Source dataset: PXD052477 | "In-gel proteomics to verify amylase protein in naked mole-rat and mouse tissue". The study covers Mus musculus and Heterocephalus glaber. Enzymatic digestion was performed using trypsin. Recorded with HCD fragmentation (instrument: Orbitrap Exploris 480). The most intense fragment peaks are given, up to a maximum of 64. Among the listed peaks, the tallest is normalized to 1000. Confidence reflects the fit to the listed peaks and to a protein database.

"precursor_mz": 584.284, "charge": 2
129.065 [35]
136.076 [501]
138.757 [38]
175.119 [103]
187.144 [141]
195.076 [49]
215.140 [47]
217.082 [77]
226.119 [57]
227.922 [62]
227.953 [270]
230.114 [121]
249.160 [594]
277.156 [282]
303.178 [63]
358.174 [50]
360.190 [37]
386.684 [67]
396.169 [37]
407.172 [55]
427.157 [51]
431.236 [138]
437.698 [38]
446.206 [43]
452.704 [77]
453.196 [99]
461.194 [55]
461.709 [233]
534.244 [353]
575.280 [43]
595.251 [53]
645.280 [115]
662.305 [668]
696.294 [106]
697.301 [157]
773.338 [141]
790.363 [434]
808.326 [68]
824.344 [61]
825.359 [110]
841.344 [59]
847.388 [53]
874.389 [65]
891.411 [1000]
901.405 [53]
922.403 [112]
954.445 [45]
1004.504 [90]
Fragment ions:
891.411,y8
662.305,y6
249.160,a2
136.076,imm Y
790.363,y7
534.244,y5
277.156,b2
773.338,y7-NH3
187.144,internal-LT-CO
431.236,y4
230.114,internal-TQ
645.280,y6-NH3
175.119,y1
1004.504,y9
874.389,y8-NH3
303.178,y2
358.174,internal-TQQ
215.140,internal-LT
446.206,y8 2+
575.280,precursor-H2O 2+
437.698,y8-NH3 2+
360.190,b3-H2O
129.065,internal-GA
Top hit: YLTQQCGAQR (confidence 99%)
Mods: none | Calculated mass: 1166.5502 Da | Explained intensity: 71% | Bond coverage: 8 of 9 | Species: Heterocephalus glaber | Order not fixed by the main ion series: G7-A8